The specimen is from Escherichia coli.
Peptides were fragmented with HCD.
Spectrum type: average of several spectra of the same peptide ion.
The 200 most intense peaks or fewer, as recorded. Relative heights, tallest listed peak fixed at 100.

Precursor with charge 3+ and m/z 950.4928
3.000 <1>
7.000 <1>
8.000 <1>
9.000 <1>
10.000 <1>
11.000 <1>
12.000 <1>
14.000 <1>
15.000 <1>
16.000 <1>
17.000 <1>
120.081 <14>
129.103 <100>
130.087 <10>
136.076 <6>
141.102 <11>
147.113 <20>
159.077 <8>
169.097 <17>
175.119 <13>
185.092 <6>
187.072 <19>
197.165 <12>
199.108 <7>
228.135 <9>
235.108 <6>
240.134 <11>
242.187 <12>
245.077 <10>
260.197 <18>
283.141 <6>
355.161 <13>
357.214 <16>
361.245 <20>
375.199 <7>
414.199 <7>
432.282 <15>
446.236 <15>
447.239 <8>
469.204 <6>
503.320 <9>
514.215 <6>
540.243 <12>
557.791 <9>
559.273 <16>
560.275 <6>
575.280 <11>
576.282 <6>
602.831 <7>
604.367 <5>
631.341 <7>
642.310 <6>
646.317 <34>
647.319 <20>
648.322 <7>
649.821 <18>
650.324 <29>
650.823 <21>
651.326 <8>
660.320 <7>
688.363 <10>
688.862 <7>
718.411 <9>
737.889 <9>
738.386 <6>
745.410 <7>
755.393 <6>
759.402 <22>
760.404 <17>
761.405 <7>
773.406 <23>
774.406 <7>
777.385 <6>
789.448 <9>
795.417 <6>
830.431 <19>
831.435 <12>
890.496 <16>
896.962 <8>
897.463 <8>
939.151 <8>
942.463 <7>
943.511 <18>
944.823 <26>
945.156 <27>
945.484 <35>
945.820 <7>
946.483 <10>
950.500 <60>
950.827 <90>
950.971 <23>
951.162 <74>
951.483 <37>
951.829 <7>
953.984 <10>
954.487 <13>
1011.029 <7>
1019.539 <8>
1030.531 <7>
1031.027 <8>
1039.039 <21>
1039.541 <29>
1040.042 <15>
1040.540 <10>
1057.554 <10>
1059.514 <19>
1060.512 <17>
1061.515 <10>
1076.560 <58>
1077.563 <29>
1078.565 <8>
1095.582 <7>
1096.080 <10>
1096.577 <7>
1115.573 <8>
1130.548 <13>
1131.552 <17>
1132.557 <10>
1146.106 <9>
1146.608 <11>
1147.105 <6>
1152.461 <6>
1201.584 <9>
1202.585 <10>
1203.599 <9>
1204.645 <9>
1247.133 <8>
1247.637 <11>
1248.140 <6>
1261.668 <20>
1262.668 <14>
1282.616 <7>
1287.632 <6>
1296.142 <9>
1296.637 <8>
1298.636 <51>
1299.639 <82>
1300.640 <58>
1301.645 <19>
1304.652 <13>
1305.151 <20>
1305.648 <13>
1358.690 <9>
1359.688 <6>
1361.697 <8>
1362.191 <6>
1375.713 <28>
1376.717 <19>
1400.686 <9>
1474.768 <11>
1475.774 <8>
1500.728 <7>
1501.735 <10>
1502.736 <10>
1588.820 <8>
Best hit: KIDSDTLGLNGFNVNGKGETANTAATLK (confidence 0.99)
Modified residues: none
Chemical formula: C121H201N35O44
Backbone bonds with an ion: 22 of 27
Fragment annotation: 120.081 = Imm-F | 129.103 = y1-H2O | 130.087 = y1-NH3 | 147.113 = y1 | 159.077 = internal-GE-CO | 187.072 = internal-GE | 228.135 = internal-LN | 242.187 = b2 | 260.197 = y2 | 357.214 = b3 | 361.245 = y3 | 432.282 = y4 | 503.320 = y5 | 557.791 = b11++ | 559.273 = b5 | 560.275 = b5 iso1 | 602.831 = y12++ | 604.367 = y6 | 642.310 = b6-H2O | 660.320 = b6 | 718.411 = y7 | 737.889 = b14++ | 738.386 = b14++ iso1 | 745.410 = a7 | 755.393 = b7-H2O | 773.406 = b7 | 774.406 = b7 iso1 | 789.448 = y8 | 830.431 = b8 | 831.435 = b8 iso1 | 890.496 = y9 | 896.962 = y18++ | 897.463 = y18++ iso1 | 943.511 = b9 | 944.823 = p-NH3+++ | 945.156 = p-NH3+++ iso1 | 945.484 = p-NH3+++ iso2 | 945.820 = p-NH3+++ iso3 | 950.500 = p+++ | 950.827 = p+++ iso1 | 951.162 = p+++ iso2 | 951.483 = p+++ iso3 | 953.984 = y19++ | 954.487 = y19++ iso1 | 1019.539 = y10 | 1030.531 = y21-NH3++ | 1031.027 = y21-NH3++ iso1 | 1039.039 = y21++ | 1039.541 = y21++ iso1 | 1040.042 = y21++ iso2 | 1040.540 = y21++ iso3 | 1057.554 = b10 | 1076.560 = y11 | 1077.563 = y11 iso1 | 1078.565 = y11 iso2 | 1095.582 = y22++ | 1096.080 = y22++ iso1 | 1096.577 = y22++ iso2 | 1146.106 = y23++ | 1146.608 = y23++ iso1 | 1147.105 = y23++ iso2 | 1204.645 = y12 | 1247.133 = y25++ | 1247.637 = y25++ iso1 | 1248.140 = y25++ iso2 | 1296.142 = y26-NH3++ | 1296.637 = y26-NH3++ iso1 | 1304.652 = y26++ | 1305.151 = y26++ iso1 | 1305.648 = y26++ iso2 | 1474.768 = b14 | 1475.774 = b14 iso1